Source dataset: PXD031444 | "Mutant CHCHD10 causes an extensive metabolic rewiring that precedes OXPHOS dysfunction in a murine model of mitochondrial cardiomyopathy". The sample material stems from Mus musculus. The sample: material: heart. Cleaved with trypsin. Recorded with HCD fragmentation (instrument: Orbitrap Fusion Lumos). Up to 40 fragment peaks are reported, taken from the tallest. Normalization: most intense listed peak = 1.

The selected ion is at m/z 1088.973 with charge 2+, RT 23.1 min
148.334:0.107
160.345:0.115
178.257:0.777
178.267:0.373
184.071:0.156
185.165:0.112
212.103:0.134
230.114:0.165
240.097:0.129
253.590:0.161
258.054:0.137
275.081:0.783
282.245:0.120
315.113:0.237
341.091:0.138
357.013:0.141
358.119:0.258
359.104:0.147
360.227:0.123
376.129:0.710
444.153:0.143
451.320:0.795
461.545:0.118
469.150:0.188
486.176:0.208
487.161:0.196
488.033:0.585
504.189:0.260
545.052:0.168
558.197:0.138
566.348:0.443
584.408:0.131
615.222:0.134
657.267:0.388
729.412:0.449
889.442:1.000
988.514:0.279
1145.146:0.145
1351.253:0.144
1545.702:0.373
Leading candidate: C(+57.02)NTQQPGC(+57.02)ENVC(+57.02)YDK(+304.21)
Est. probability: 0.99
Alternatives: none close
Formula: C81[13C]7H138N24[15N]2O32S3; Calculated monoisotopic mass: 2175.9308 Da; Share of listed intensity explained: 65%; Cleavages seen: 9 of 14; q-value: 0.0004; From protein: Gap junction alpha-1 protein (Gja1, P23242)
Ions assigned: 212.10: internal TQ-H2O, 230.11: internal TQ, 258.05: b2-NH3, 275.08: b2, 315.11: internal PGC(+57.02), 358.12: b3-H2O, 359.10: b3-NH3, 376.13: b3, 444.15: internal PGC(+57.02)E, 451.32: y1, 486.18: b4-H2O, 487.16: b4-NH3, 504.19: b4, 558.20: internal PGC(+57.02)EN, 566.35: y2, 615.22: b5-NH3, 657.27: internal PGC(+57.02)ENV, 729.41: y3, 889.44: y4, 988.51: y5, 1545.70: y10